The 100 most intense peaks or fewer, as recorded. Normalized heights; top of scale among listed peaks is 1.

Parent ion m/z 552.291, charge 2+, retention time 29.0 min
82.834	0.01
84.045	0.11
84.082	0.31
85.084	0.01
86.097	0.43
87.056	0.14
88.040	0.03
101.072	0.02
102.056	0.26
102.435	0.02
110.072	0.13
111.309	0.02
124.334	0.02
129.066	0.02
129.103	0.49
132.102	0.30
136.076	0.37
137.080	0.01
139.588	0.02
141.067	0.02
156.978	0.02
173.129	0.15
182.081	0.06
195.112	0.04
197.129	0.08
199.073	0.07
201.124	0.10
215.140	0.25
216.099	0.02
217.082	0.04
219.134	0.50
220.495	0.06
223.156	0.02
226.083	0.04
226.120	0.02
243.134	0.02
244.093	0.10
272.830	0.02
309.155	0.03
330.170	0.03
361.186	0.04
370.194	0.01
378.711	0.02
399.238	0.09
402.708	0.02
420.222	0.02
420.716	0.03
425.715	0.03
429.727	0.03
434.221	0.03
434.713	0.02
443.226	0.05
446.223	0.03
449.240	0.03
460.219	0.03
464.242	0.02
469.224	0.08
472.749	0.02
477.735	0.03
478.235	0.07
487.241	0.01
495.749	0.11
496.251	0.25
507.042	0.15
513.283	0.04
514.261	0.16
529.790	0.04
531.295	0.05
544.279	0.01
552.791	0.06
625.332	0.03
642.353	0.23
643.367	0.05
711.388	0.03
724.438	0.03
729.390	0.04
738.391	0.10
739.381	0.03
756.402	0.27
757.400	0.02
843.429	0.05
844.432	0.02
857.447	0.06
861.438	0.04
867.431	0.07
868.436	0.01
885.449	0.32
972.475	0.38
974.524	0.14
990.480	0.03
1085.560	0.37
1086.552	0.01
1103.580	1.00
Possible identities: {"ELRDKNESL": "confident, 99%"}
Modifications: none | Molecular formula: C45H78N14O18 | Monoisotopic mass: 1102.5619 Da | Matched intensity: 56% | Backbone bonds with an ion: 8 of 8 | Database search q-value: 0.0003 | From protein: Nuclear mitotic apparatus protein 1 (NUMA1, Q14980) | Position in protein: 280-288 | Protein's organism: Homo sapiens | Residues the ladder does not order: none
Fragment matches:
84.05 imm. E-H2O
84.08 imm. K-NH3
85.08 imm. K-NH3 M+1
86.10 imm. L/I
87.06 imm. N
88.04 imm. D
102.06 a1
132.10 y1
199.07 int. ES-H2O
201.12 y2-H2O
215.14 a2
216.10 int. NE-CO
217.08 int. ES
219.13 y2
226.08 int. NE-H2O
243.13 b2
244.09 int. NE
330.17 y3-H2O
370.19 b6-NH3++
378.71 b6++
399.24 b3
434.22 b7-H2O++
434.71 b7-NH3++
443.23 b7++
477.74 b8-H2O++
478.24 b8-NH3++
496.25 b4-H2O
514.26 b4
625.33 b5-NH3
642.35 b5
738.39 b6-H2O
739.38 b6-NH3
756.40 b6
757.40 b6 M+1
843.43 y7-H2O
844.43 y7-H2O M+1
857.45 a7
861.44 y7
867.43 b7-H2O
868.44 b7-H2O M+1
885.45 b7
972.48 b8
974.52 y8

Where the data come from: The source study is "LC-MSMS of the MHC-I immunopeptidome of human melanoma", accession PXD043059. This sample is of Homo sapiens origin. The sample: extract: MHC class I immunoprecipitated peptides. The peptides under study were measured in the absence of a protease digestion step. Note that the instrument was orbitrap.